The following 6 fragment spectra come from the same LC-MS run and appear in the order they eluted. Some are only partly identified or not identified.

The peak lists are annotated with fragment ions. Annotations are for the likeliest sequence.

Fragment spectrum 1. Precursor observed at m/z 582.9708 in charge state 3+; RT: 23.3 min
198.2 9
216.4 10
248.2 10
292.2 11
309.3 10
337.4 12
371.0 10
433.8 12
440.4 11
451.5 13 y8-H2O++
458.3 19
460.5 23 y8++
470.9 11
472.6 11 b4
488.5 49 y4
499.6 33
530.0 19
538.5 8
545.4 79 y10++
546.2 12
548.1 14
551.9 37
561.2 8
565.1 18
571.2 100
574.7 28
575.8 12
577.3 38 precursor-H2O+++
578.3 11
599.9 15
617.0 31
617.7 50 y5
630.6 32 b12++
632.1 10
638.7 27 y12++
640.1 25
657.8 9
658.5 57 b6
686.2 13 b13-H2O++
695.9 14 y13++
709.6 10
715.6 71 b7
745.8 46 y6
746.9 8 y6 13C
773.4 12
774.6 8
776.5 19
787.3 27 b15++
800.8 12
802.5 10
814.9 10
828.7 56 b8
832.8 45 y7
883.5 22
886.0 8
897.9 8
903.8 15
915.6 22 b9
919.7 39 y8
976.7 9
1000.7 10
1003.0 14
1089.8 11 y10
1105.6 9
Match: VRTDGEGLSSKEEIAR
Confidence: almost certain
Chemical formula: C71H123N23O28
Share of listed intensity explained: 51%
Backbone bonds with an ion: 10 of 15

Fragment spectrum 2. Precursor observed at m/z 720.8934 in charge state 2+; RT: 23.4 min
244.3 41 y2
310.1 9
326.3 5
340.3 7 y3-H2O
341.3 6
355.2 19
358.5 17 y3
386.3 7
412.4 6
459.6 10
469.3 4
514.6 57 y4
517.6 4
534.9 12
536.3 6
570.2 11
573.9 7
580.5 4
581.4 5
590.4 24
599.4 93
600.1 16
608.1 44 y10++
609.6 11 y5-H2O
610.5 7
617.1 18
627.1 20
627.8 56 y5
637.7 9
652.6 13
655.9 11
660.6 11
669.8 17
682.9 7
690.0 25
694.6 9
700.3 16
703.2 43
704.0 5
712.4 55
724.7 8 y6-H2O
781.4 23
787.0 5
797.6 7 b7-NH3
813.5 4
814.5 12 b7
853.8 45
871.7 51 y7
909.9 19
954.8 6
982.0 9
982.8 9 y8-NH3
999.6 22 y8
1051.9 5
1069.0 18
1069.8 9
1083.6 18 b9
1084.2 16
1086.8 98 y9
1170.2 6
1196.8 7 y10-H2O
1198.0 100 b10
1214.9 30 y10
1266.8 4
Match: LIQSQEDIRNPK
Confidence: almost certain
Chemical formula: C61H105N19O21
Share of listed intensity explained: 47%
Backbone bonds with an ion: 8 of 11

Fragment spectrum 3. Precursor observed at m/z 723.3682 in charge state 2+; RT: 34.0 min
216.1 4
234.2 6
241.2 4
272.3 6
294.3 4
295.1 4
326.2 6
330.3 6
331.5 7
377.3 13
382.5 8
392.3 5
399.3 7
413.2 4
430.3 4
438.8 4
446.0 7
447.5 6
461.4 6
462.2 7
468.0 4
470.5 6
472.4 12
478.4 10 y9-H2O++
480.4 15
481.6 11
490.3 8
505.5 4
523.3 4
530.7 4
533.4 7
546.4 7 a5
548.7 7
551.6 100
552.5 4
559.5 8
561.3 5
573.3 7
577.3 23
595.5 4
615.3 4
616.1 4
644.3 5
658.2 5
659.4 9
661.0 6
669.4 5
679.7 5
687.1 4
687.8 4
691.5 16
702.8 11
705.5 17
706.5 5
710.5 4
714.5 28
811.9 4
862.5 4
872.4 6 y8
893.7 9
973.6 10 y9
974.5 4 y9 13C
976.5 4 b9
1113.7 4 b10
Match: VIFITGTDEHGEK
Confidence: highly likely
Chemical formula: C64H100N16O22
Share of listed intensity explained: 8%
Backbone bonds with an ion: 4 of 12

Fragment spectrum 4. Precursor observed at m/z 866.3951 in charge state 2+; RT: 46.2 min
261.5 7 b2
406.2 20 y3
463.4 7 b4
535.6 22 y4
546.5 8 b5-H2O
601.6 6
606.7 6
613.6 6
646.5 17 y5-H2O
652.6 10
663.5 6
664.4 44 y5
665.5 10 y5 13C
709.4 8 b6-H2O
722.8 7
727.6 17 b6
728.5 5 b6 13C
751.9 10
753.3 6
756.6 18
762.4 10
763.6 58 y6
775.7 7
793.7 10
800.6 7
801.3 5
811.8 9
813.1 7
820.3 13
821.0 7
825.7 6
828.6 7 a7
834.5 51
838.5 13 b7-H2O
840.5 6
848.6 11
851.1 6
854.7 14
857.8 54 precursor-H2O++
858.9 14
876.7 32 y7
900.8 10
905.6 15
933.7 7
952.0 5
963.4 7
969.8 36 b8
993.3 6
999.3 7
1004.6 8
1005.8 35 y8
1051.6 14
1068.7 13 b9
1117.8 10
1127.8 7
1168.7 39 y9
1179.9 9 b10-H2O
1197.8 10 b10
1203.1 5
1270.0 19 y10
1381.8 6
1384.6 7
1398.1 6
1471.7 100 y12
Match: IM(ox)SDTYEIVEEC(cam)VK
Confidence: almost certain
Chemical formula: C73H118N16O28S2
Share of listed intensity explained: 61%
Backbone bonds with an ion: 9 of 13

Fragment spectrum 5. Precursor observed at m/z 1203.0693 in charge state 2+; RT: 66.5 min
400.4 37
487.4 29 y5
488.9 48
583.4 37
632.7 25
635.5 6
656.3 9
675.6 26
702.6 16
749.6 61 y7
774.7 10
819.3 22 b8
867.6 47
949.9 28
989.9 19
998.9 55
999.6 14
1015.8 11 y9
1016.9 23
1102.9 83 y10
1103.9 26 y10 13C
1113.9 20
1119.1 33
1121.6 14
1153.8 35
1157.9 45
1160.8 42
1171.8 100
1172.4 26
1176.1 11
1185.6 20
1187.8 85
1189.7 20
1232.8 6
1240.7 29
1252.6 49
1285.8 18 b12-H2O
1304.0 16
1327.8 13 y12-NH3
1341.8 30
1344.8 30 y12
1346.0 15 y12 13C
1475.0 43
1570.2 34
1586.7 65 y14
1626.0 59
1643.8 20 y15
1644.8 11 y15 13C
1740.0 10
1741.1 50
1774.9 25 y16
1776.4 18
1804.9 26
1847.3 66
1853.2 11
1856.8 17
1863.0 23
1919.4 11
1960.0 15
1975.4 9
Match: DM(ox)AIIAMGIEIESHEFDPVGSK
Confidence: more likely than not
Alternative assignments: DMAIIAM(ox)GIEIESHEFDPVGSK (less likely)
Localization is not certain.
Protein match: Glutathione S-transferase F6 (GSTF6, P42760)
Taxon: Arabidopsis thaliana

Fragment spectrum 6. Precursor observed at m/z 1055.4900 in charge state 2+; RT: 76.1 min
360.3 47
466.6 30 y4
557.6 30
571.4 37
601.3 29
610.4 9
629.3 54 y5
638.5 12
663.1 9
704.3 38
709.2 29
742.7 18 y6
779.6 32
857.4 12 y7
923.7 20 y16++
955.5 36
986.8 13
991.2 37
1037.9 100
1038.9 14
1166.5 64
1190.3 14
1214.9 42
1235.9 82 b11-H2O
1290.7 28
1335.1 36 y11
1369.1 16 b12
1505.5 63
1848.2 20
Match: YTPEDIGNYLSDLYFGSR
Confidence: highly likely
Chemical formula: C96H136N22O32
Share of listed intensity explained: 28%
Backbone bonds with an ion: 6 of 17

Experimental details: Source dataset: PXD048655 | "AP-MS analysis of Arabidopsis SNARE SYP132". Sample organism: Arabidopsis thaliana. Sample conditions: material: plasma membrane fraction, GFP-trap co-immunoprecipitate. Proteolysis: trypsin. Fragment spectra were generated by CID and measured on LTQ Orbitrap Elite. Fragment m/z values are accurate only to about 0.5.